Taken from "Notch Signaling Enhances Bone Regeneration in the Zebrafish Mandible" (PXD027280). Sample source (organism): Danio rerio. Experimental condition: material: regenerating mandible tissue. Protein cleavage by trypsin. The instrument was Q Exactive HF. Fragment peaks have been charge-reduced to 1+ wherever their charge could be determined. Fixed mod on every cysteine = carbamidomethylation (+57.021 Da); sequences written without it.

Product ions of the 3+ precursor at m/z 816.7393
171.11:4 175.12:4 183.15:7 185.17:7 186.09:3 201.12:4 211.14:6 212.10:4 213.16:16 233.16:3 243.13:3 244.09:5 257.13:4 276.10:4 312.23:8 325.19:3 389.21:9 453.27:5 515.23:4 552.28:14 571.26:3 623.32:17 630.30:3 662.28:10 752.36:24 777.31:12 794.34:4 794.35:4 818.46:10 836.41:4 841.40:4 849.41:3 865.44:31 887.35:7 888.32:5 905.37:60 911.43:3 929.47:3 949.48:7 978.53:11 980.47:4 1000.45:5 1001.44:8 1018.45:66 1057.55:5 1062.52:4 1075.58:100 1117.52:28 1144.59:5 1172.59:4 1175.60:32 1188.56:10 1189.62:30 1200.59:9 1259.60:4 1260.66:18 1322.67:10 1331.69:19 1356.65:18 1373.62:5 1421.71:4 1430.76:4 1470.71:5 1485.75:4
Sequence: M[+15.9949]QGSLEDQIVAANPLLEAYGNAK (prob. 0.99)
Chemical formula: C105H170N28O37S
Error: -1.7 ppm
Explained intensity: 79%
Cleavages seen: 15 of 22
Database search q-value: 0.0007
Source protein: Myosin heavy chain, fast skeletal muscle (myhz1.1l, A0A8M9PJW6)
Location: 214-236
Order not shown by the fragments: M1-Q2, G3-E6, G20-K23
Annotated peaks: 171.11 (int. VA), 183.15 (int. PL-CO), 185.17 (int. IV-CO), 186.09 (int. QG), 201.12 (y2-NH3), 211.14 (int. PL), 212.10 (b2-CH4SO), 213.16 (int. IV), 243.13 (int. LE), 244.09 (int. DQ), 257.13 (int. AAN), 276.10 (b2), 325.19 (int. NPL), 389.21 (y4), 453.27 (int. PLLE), 515.23 (b5-H2O), 552.28 (y5), 623.32 (y6), 662.28 (b6), 752.36 (y7), 777.31 (b7), 865.44 (y8), 887.35 (b8-H2O), 905.37 (b8), 949.48 (y18-H2O++), 978.53 (y9), 1000.45 (b9-H2O), 1001.44 (b9-NH3), 1018.45 (b9), 1075.58 (y10), 1117.52 (b10), 1172.59 (y11-NH3), 1188.56 (b11), 1189.62 (y11), 1259.60 (b12), 1260.66 (y12), 1331.69 (y13), 1373.62 (b13), 1430.76 (y14), 1470.71 (b14)